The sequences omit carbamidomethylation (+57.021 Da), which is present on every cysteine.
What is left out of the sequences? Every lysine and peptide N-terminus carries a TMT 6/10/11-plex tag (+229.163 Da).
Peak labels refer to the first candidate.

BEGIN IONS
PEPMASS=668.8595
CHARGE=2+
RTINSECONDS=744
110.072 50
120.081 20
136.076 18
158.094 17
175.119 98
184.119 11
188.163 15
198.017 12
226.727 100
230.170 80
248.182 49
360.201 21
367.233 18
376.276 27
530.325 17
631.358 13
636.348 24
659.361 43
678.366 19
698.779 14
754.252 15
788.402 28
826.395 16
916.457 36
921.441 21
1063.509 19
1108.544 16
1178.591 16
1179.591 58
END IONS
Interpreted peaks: 175.12 = y1 +R, 678.37 = y5, 921.44 = y7 +NE, 530.33 = b3 +SVN, 659.36 = b4 +E, 788.40 = b5 +E, 916.46 = b6 +Q, 1063.51 = b7 +F, 158.09 = y1-NH3, 631.36 = a4, 120.08 = Imm-F, 230.17 = tag ion
Candidates:
1) SVNEEQFVR: 99%
PTMs: only the fixed ones
Chemical formula: C55[13C]4H94N15[15N]O19
Bond coverage: 7 of 8
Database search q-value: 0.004
Neutral mass: 1335.704 Da
Stretches of unproven order: S1-V2

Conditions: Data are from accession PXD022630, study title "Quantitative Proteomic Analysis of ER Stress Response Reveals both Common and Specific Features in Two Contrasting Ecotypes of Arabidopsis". Taxonomy: Arabidopsis thaliana. The digesting enzyme was trypsin. Instrument: Q Exactive (fragmentation by HCD).